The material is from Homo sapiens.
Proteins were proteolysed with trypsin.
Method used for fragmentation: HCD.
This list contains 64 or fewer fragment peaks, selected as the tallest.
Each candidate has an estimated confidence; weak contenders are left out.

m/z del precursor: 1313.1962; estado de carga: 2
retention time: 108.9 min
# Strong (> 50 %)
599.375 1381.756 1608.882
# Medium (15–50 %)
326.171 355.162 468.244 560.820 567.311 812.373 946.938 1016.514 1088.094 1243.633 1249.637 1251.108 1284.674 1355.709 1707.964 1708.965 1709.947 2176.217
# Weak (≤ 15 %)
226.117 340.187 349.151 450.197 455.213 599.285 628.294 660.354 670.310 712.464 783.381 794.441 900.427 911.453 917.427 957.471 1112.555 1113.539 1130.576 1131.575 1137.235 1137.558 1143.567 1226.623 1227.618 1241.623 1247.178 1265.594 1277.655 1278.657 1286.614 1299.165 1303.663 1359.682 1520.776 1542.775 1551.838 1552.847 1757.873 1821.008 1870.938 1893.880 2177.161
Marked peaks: 599.375 y5; 712.464 y6 +L; 1381.756 y12; 1551.838 y14 +GI; 1608.882 y15 +G; 1707.964 y16 +V; 1821.008 y17 +I; 1088.094 y20^2 +PQE; 349.151 b3 +NAY; 450.197 b4 +T; 917.427 b8; 1016.514 b9 +V; 1243.633 b12 +GGI; 1247.178 y23-NH3^2; 1112.555 b11-H2O; 1113.539 b11-NH3; 1226.623 b12-NH3; 226.117 internal PQ; 326.171 internal IPD; 340.187 internal LPE; 355.162 internal PQE; 468.244 internal PQEI; 567.311 internal PQEIV; 1227.618 b12-NH3 13C; 1552.847 y14 13C; 1708.965 y16 13C
Candidate sequences:
1) NAYTPQEIVGGIPDSEQLLPELLK as its M+1 isotope: probable
Mods: none; Elemental formula: C118H190N28O39; Calculated monoisotopic mass: 2623.3745 Da; Bonds covered: 9 of 23; Organism: Homo sapiens; Precursor neutral mass: 2624.378 Da (M+1 peak); Order not shown by the fragments: N1-Y3, P5-E7, G11-I12, P13-L18, P20-K24